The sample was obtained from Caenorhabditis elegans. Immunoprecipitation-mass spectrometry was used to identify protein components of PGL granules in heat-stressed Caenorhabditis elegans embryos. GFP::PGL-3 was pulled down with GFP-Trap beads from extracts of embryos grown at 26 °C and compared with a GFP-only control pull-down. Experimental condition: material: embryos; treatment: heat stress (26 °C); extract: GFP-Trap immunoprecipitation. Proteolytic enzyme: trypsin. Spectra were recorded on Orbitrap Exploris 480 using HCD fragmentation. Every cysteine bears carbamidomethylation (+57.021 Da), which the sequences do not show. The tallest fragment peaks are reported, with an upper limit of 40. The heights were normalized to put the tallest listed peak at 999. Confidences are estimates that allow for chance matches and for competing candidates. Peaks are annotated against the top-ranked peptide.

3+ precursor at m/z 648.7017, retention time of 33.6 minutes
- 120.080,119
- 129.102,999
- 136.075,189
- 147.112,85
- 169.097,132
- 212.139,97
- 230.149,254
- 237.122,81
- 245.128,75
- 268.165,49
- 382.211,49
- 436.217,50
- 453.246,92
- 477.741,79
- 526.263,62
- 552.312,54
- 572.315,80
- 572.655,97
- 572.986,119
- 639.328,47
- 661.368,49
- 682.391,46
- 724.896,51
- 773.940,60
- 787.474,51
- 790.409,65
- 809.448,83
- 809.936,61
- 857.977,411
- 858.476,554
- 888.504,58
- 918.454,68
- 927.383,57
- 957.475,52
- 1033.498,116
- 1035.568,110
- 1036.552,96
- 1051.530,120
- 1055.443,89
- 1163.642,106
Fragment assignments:
120.080: immonium F
129.102: y1-H2O
147.112: y1
212.139: b2-H2O
230.149: b2
268.165: internal-PAV
453.246: internal-PAVNA
552.312: internal-PAVNAV
572.315: y16^3
572.655: y16^3 M+1
572.986: y16^3 M+2
682.391: b7
773.940: y14^2
787.474: y7
809.448: y15^2
857.977: y16^2
858.476: y16^2 M+1
888.504: y8
1035.568: y9
1163.642: y10
Best candidate: TKPAVNAVQFTVDKNALK
P(correct): 99%
Alternative assignments: none
Mods: none
Calculated monoisotopic mass: 1943.0840 Da
Precursor error: -0.4 ppm
Intensity explained: 69%
Bonds covered: 9 of 17
Protein's organism: Caenorhabditis elegans
Measured neutral mass: 1943.083 Da
Order not shown by the fragments: T1-K2, V5-A7, V12-L17